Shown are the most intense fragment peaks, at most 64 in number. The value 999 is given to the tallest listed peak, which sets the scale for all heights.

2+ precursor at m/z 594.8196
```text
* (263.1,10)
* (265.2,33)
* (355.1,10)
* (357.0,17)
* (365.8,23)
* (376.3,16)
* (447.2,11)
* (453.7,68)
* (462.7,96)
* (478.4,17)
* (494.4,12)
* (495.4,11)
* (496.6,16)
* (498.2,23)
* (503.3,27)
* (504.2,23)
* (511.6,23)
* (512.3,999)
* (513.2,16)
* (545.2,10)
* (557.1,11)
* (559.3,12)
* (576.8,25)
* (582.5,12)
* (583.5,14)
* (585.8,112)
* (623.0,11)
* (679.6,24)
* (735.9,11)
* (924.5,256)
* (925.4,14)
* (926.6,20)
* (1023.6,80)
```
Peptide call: (tmt)-LTYSTEVF [very strong, 99%]
Mods: a TMT 6/10/11-plex tag on the N-terminus; Calculated monoisotopic mass: 1187.6277 Da; Matched intensity: 24%; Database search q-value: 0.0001; Cleavage: one end was not made by the enzyme; Order taken from the database: L1-E6
Annotation:
265.2 y2
585.8 precursor-H2O 2+
924.5 b6
925.4 b6 isotope
1023.6 b7

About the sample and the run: Source species: Rattus norvegicus. Sample conditions: strain: Han Wistar (RjHan:WI); time: 12 weeks on diet; diet: CDAA and CSAA animals mixed in one TMT plex. Digestion enzyme: trypsin. Tandem mass spectra were obtained on Orbitrap Fusion Lumos by means of CID fragmentation. Fragment masses are of low resolution, good to about 0.5 m/z.